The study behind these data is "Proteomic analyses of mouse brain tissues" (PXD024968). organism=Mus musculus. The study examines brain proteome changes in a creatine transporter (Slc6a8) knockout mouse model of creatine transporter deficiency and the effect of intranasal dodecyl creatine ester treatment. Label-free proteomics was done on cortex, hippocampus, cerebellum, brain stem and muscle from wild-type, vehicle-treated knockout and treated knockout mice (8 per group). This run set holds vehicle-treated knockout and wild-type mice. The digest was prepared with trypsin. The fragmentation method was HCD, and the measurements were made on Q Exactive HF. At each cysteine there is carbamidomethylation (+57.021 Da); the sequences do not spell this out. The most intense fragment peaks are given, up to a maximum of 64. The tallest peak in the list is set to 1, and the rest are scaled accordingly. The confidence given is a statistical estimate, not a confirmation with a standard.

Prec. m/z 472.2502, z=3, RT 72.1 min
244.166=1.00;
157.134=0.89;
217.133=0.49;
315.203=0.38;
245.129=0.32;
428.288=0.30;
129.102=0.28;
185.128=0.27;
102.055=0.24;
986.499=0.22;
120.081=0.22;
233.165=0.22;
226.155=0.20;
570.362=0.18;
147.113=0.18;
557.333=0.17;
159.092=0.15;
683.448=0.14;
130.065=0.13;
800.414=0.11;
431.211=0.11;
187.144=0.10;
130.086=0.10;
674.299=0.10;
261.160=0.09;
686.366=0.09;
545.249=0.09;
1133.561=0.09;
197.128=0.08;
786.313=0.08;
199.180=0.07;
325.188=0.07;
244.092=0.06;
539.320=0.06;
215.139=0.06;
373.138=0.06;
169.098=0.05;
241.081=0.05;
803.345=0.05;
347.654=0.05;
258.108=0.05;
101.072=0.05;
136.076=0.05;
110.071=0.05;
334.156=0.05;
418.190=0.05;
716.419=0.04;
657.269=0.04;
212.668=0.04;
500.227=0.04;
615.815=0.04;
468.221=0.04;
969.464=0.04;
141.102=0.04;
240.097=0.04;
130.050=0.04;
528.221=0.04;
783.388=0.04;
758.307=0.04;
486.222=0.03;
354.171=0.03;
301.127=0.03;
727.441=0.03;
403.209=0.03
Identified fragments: y1 +K 147.11, y2 +P 244.17, y3 +A 315.20, y4 +I 428.29, y5 +E 557.33, y6 +E 686.37, y7 +N 800.41, y8 +W 986.50, y9 +F 1133.56, y10²⁺ +P 615.82, b2 +AL 185.13, y1-H2O 129.10, y1-NH3 130.09, y2-H2O 226.16, y5-H2O 539.32, y7-NH3 783.39, a2 157.13, internal AP-CO 141.10, internal AP 169.10, internal PF-CO 217.13, internal NE 244.09, internal PF 245.13, internal WN 301.13, internal FW 334.16, internal NEE 373.14, internal PFW 431.21, internal NEEI 486.22, internal PFWN 545.25, imm(E) 102.06, imm(F) 120.08, imm(W) 159.09
Peptide: ALPFWNEEIAPK
How sure: 0.99
Mass error: -0.3 ppm; Backbone bonds with an ion: 10 of 11; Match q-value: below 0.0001; Species: Mus musculus; Observed mass: 1413.729 Da; Residues whose order the peaks leave open: A1-L2